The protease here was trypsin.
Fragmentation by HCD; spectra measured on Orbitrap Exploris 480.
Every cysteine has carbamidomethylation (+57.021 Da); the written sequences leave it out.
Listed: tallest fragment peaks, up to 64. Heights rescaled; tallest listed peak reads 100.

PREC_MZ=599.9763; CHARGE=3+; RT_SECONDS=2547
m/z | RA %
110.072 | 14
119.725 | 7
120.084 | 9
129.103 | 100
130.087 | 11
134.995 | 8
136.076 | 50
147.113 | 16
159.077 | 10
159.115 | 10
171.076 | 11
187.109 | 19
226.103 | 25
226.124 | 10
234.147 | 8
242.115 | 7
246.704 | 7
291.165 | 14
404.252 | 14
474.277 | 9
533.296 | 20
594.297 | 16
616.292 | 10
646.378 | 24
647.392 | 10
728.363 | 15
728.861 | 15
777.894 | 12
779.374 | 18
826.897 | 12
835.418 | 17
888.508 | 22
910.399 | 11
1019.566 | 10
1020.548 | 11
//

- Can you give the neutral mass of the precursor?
  Taking the proton mass 1.00728 off the m/z and then multiplying by 3 gives 1796.907 Da.

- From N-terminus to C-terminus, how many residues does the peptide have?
  The peptide has 16 residues.

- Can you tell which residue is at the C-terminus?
  K = lysine.

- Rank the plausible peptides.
  KDVDSAYMNKIELGSK
Match confidence: 0.99

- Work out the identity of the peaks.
  147.11 [y1], 234.15 [y2], 291.17 [y3], 404.25 [y4], 533.30 [y5], 646.38 [y6], 888.51 [y8], 1019.57 [y9], 728.36 [y13^2+], 777.89 [y14^2+], 835.42 [y15^2+], 616.29 [b6], 910.40 [b8], 129.10 [y1-H2O], 130.09 [y1-NH3], 826.90 [y15-NH3^2+], 594.30 [prec-NH3^3+], 159.08 [int. SA], 136.08 [imm(Y)], 728.86 [y13^2+ iso1]

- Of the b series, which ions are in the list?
  b6 and b8.

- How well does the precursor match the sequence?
  With a calculated m/z of 599.9732, the error comes to +5.1 ppm.

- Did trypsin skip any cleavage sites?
  Total missed: 2 (after K1 and K10).